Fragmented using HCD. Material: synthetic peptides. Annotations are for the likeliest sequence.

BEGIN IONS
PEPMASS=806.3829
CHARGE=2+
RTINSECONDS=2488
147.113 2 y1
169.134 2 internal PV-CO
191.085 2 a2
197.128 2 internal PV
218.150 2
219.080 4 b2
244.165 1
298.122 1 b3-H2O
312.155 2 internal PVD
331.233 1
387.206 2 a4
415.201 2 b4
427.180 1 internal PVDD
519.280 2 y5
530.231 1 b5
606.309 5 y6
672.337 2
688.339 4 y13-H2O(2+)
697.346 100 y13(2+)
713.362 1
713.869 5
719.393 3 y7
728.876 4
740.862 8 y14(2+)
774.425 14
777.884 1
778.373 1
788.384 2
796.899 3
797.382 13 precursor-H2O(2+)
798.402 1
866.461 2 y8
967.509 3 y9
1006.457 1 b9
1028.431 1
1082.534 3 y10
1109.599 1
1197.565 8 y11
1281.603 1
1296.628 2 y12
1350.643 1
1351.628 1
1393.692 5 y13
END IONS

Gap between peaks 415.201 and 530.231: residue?
It works out to 115.030, which fits aspartate (D) (residue mass 115.027).

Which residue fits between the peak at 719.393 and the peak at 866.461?
Measured gap 147.068 versus residue mass 147.068: a match to phenylalanine (F).

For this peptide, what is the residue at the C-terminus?
K, lysine.

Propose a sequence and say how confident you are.
1. MSPVDDTFISGSLDK: 99%

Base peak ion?
The peak at m/z 697.346 is the ion y13(2+), which here means the last 13 residues (PVDDTFISGSLDK), charge 2+.

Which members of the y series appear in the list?
y1, y5, y6, y7, y8, y9, y10, y11, y12, y13 and y14.